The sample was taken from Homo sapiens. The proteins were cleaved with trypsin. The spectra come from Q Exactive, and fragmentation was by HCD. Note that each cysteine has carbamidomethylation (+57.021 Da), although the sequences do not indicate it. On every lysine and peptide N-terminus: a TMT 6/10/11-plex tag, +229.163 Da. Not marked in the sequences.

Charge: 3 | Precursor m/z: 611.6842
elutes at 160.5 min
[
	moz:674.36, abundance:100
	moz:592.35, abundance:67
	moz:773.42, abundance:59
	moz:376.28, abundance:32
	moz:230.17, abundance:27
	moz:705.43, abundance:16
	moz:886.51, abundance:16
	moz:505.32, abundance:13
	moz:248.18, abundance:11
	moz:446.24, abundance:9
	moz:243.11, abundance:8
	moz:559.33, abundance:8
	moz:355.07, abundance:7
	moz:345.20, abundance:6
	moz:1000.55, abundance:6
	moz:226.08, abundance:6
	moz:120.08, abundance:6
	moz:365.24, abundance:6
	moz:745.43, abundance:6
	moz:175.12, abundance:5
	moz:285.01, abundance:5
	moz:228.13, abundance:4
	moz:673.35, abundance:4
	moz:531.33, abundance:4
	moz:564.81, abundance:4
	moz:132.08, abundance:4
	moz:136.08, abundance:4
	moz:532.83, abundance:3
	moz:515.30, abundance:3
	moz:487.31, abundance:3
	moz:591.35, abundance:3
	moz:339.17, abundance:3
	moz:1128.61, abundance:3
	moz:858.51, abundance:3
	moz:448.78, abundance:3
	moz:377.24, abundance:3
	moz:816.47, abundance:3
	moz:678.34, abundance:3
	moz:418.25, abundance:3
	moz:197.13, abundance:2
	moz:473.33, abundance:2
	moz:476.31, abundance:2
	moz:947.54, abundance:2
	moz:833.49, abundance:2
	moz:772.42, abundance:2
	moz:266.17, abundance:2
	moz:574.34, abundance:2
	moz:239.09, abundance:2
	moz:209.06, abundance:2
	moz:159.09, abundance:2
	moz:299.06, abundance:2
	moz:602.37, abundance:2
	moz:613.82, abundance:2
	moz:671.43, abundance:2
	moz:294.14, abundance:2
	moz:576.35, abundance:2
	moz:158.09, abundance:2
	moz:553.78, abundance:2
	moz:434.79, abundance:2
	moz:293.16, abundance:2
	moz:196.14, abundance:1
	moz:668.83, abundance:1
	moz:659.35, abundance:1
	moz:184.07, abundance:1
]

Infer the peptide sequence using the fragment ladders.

Precursor at m/z 611.6842 and 3+, hence neutral mass 1832.031 Da.

y series read C-terminus first; origin at water plus a proton (19.018):
y1 376.28: +357.26 = K(+229.16)
y2 505.32: +129.04 = E
y3 592.35: +87.03 = S
y4 705.43: +113.08 = L/I
y5 833.49: +128.06 = Q
y6 947.54: +114.05 = N
MH+ exceeds the last y ion by 885.50, corresponding to an open gap

Reading from the N-terminal end, the b series starts at a proton (1.007):
b1 345.20: +344.19 = D with the terminal +229.16
b2 446.24: +101.04 = T
b3 559.33: +113.09 = L/I
b4 674.36: +115.03 = D
b5 773.42: +99.06 = V
b6 886.51: +113.09 = L/I
b7 1000.55: +114.04 = N
b8 1128.61: +128.06 = Q

DTIDVLNQISEK, calculated mass 1832.030 Da, is the peptide that was matched. The mass differences alone cannot distinguish L from I.

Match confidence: 0.99
Matched peaks:
376.28 → y1 +K
505.32 → y2 +E
592.35 → y3 +S
705.43 → y4 +I
833.49 → y5 +Q
947.54 → y6 +N
345.20 → b1 +D
446.24 → b2 +T
559.33 → b3 +I
674.36 → b4 +D
773.42 → b5 +V
886.51 → b6 +L
1000.55 → b7 +N
1128.61 → b8 +Q
487.31 → y2-H2O
574.34 → y3-H2O
816.47 → y5-NH3
418.25 → a2
531.33 → a3
745.43 → a5
858.51 → a6
228.13 → internal LN
243.11 → internal NQ
230.17 → whole tag